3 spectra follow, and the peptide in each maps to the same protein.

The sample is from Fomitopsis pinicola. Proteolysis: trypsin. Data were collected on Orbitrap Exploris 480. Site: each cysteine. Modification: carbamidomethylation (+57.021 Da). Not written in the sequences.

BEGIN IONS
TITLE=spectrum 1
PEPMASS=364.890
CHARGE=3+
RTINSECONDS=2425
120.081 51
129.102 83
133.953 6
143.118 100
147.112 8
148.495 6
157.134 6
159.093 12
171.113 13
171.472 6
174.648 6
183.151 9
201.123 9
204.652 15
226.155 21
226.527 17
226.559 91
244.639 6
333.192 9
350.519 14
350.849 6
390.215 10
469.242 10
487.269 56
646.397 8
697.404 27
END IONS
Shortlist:
* GIPKPIPGWK (confidence 99%)
Peaks accounted for: 129.102 [y1-H2O] | 143.118 [a2] | 147.112 [y1] | 159.093 [imm. W] | 171.113 [b2] | 333.192 [y2] | 390.215 [y3] | 487.269 [y4] | 697.404 [y6]

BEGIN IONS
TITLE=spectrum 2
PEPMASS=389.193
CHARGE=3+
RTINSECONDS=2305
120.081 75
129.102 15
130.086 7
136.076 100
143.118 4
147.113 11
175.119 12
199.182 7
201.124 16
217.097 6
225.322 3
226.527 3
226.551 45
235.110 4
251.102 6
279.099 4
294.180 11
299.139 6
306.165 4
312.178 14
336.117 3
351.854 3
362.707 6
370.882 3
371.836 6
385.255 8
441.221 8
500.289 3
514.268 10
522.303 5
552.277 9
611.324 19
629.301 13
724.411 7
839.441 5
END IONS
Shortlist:
* YYDLGLEHR (confidence 99%)
Peaks accounted for: 136.076 [imm. Y] | 175.119 [y1] | 299.139 [a2] | 306.165 [y5++] | 312.178 [y2] | 362.707 [y6++] | 441.221 [y3] | 611.324 [y5] | 724.411 [y6] | 839.441 [y7]

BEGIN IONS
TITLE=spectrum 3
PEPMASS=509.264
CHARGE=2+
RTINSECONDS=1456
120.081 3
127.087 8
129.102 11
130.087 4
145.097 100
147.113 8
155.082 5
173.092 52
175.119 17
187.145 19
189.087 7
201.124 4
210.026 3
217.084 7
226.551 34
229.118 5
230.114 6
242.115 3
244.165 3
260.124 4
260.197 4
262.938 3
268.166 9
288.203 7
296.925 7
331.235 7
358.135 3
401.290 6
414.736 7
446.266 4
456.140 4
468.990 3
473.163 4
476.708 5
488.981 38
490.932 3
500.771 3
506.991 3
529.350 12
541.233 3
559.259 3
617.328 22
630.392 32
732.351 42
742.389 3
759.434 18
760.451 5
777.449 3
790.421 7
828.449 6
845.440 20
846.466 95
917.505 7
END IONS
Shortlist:
* ATLDGNDALK (confidence 99%)
Peaks accounted for: 129.102 [y1-H2O] | 130.087 [y1-NH3] | 145.097 [a2] | 147.113 [y1] | 155.082 [b2-H2O] | 173.092 [b2] | 260.197 [y2] | 268.166 [b3-H2O] | 331.235 [y3] | 358.135 [int(GNDA)] | 446.266 [y4] | 617.328 [y6] | 732.351 [y7] | 845.440 [y8]
Another precursor seems to contribute: TASETQLIR (2+), giving 175.119 [y1] | 260.124 [b3] | 288.203 [y2] | 401.290 [y3] | 529.350 [y4] | 630.392 [y5] | 759.434 [y6] | 846.466 [y7] | 917.505 [y8]

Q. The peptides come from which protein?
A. Isocitrate dehydrogenase [NADP] (FOMPIDRAFT_1022528, S8EIW0, Fomitopsis schrenkii).

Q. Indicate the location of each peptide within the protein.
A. YYDLGLEHR (24-32), GIPKPIPGWK (99-108), ATLDGNDALK (326-335).

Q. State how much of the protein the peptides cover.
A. Coverage by residue: 29 of 397 (7%).